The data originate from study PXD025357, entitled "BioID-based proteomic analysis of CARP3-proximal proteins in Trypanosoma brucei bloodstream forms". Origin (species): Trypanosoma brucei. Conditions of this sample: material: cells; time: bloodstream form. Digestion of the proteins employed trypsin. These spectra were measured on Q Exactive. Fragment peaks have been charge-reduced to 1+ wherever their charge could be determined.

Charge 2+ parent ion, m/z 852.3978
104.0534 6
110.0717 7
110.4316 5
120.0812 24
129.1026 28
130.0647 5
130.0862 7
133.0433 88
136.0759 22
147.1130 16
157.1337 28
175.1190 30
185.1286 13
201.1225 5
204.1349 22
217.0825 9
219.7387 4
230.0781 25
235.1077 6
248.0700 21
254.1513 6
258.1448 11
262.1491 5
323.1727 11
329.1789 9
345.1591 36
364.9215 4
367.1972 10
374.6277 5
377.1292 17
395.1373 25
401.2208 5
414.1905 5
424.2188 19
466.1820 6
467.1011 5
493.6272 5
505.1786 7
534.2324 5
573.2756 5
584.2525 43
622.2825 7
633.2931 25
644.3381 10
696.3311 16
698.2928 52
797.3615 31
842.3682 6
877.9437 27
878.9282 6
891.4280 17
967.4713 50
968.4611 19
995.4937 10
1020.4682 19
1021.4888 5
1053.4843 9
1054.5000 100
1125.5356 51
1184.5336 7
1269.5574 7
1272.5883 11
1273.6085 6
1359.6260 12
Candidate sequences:
- LAC(cam)SFASGLVNC(cam)GYGK - 99%
Theoretical neutral mass: 1702.7807 Da
Protein's organism: Trypanosoma brucei
Observed mass: 1702.781 Da
Residues whose order the peaks leave open: L1-A2, S4-F5, G8-L9
Annotation: 1054.5000 is y10, 133.0433 is Imm-C(cam), 698.2928 is y6, 1125.5356 is y11, 967.4713 is y9, 584.2525 is y5, 345.1591 is b3, 797.3615 is y7, 157.1337 is a2, 129.1026 is y1-H2O, 395.1373 is int. C(cam)SF, 120.0812 is Imm-F, 204.1349 is y2, 136.0759 is Imm-Y, 248.0700 is int. C(cam)S, 424.2188 is y4, 377.1292 is int. C(cam)SF-H2O, 147.1130 is y1, 185.1286 is b2, 1359.6260 is y13, 258.1448 is int. SGL, 367.1972 is y3, 130.0862 is y1-NH3, 235.1077 is int. SF